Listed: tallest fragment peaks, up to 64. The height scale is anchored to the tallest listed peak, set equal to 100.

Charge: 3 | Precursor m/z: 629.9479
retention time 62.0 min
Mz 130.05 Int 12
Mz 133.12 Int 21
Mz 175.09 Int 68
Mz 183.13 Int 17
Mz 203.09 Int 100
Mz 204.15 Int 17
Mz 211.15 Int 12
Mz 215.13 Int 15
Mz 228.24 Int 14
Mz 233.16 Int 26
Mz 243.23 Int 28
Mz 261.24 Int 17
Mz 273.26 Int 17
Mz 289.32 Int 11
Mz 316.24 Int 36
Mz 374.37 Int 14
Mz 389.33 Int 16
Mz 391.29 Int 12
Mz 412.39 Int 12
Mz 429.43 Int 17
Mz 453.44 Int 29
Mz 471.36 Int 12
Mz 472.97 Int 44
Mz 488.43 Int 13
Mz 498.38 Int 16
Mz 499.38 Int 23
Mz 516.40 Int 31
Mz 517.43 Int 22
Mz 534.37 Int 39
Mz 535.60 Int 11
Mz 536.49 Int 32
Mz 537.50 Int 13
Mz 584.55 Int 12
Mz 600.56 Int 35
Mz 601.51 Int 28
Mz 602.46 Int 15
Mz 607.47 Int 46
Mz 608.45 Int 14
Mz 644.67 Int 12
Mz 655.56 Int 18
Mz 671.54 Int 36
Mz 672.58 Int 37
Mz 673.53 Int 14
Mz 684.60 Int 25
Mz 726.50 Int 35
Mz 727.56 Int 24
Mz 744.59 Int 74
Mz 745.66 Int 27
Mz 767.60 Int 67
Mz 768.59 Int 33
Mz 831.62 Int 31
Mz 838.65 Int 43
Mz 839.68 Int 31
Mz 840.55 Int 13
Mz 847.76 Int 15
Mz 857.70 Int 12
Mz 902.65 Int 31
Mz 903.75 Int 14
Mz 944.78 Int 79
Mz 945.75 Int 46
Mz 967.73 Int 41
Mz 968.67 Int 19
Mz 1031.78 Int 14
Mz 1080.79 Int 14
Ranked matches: {"QC[Carbamidomethyl]SASPLLEAC[Carbamidomethyl]AFM[Oxidation]MR": 0.60, "QC[Carbamidomethyl]SASPLLEAC[Carbamidomethyl]AFMM[Oxidation]R": 0.40}
The doubt is over which residue is modified.
Protein: Lactotransferrin (LTF, A0A8D0N0Q6)
Species: Sus scrofa
Peak assignments (first sequence): 175.09 y1 | 261.24 a2 | 289.32 b2 | 429.43 b8(2+) or b4-H2O | 453.44 y3 | 516.40 y8(2+) | 534.37 b5 | 600.56 y4 | 671.54 y5 | 726.50 b7-H2O | 744.59 b7 | 745.66 b7 13C | 831.62 y6 | 857.70 b8 or b15(2+) | 902.65 y7 | 903.75 y7 13C | 1031.78 y8

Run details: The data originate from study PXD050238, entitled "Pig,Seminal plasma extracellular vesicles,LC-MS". The origin of the sample is Sus scrofa domesticus. Proteomics of seminal plasma extracellular vesicles from boars with extremely high or low sperm motility, to find protein biomarkers related to sperm motility. Twelve boars were studied, six per motility group. The sample: strain: Yorkshire; material: seminal plasma extracellular vesicles; extract: ultracentrifugation-isolated vesicles, urea lysis, FASP trypsin digest. Cleaved with trypsin. Note that the data were acquired on Orbitrap Fusion with HCD fragmentation. Fragments were measured at unit resolution, so match them within 0.5 m/z.